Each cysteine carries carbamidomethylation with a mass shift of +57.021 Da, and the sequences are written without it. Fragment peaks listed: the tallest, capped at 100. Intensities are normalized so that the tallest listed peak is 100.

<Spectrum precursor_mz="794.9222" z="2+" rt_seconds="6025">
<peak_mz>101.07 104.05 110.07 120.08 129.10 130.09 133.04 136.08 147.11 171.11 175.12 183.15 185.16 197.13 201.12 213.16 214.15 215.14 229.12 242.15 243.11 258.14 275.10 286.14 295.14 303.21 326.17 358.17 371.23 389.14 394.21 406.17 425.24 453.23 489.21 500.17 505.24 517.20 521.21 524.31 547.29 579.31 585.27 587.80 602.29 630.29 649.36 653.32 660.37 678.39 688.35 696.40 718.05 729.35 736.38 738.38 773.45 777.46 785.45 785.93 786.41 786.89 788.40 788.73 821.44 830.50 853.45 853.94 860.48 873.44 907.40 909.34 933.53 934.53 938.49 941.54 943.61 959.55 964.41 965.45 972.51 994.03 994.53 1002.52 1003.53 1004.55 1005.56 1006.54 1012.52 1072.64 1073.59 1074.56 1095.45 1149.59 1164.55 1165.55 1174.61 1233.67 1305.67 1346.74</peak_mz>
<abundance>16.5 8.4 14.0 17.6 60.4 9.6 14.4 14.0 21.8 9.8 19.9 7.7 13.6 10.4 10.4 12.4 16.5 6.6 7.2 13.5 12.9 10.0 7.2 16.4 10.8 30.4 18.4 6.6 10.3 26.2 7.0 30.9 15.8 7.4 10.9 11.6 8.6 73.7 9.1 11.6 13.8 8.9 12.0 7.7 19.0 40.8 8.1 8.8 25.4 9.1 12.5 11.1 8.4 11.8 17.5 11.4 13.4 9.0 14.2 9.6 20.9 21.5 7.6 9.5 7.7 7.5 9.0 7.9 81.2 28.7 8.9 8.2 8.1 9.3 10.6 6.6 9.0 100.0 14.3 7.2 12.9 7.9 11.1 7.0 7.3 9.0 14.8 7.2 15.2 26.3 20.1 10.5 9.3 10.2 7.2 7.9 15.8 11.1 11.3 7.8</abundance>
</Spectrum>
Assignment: (pyro)-QYNQIVSLLEDKR 99%
Formula: C70H113N19O23
Calculated mass: 1587.8257 Da
Matched intensity: 40%
Backbone bonds with an ion: 10 of 12
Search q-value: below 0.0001
Residues whose order the peaks leave open: Q1-Y2, E10-D11
Interpreted peaks:
101.07 → imm(Q)
136.08 → imm(Y)
175.12 → y1
275.10 → b2
303.21 → y2
389.14 → b3
406.17 → int(YNQ)
489.21 → a4
500.17 → b4-NH3
517.20 → b4
547.29 → y4
602.29 → a5
630.29 → b5
649.36 → y11-NH3^2+
660.37 → y5
729.35 → b6
773.45 → y6
786.41 → parent-NH3^2+
860.48 → y7
941.54 → y8-H2O
959.55 → y8
1072.64 → y9

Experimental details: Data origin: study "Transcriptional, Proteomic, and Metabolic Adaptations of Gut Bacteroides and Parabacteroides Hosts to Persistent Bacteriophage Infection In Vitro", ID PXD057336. The digestion used trypsin. Tandem mass spectra were obtained on Orbitrap Exploris 480 by means of HCD fragmentation.